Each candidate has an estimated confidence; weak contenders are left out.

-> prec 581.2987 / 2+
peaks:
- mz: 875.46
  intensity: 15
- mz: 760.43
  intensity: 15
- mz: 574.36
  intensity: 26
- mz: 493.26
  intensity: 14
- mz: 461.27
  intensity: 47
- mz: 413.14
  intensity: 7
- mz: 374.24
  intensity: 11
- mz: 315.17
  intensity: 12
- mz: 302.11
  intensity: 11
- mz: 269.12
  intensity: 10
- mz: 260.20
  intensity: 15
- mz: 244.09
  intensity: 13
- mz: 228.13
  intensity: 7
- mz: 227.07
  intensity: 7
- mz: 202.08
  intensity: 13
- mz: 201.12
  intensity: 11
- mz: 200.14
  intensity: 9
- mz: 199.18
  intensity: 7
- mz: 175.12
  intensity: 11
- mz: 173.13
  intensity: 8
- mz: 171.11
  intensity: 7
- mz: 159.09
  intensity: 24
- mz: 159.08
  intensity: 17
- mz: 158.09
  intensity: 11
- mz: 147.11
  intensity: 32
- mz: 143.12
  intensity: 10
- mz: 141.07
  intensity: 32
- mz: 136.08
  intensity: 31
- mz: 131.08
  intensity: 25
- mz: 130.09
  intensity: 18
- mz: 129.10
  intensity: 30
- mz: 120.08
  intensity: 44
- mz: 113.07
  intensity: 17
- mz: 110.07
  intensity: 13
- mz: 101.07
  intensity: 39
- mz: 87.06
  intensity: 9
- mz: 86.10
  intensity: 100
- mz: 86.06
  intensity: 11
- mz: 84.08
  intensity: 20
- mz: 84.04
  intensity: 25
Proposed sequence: GTQDWLSNLK [confident]
Elemental formula: C51H80N14O17; Theoretical neutral mass: 1160.5826 Da; Mass error: +0.2 ppm; Share of listed intensity explained: 78%; Neutral mass: 1160.583 Da
Peaks accounted for: Q-NH3 immonium 84.04, K-NH3 immonium 84.08, L/I immonium 86.10, N immonium 87.06, Q immonium 101.07, y(1)-H2O 129.10, y(1)-NH3 130.09, a(2) 131.08, b(2)-H2O 141.07, y(1) 147.11, b(2) 159.08, W immonium 159.09, int LS-CO 173.13, int NL-CO 200.14, int LS 201.12, int SN 202.08, int NL 228.13, int QD 244.09, y(2) 260.20, b(3)-H2O 269.12, int DW 302.11, int LSN 315.17, y(3) 374.24, y(4) 461.27, y(8)-H2O²⁺ 493.26, y(5) 574.36, y(6) 760.43, y(7) 875.46

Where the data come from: Sample conditions: organism: human gut metagenome; material: feces. The digest was prepared with trypsin. Instrument | Q Exactive HF.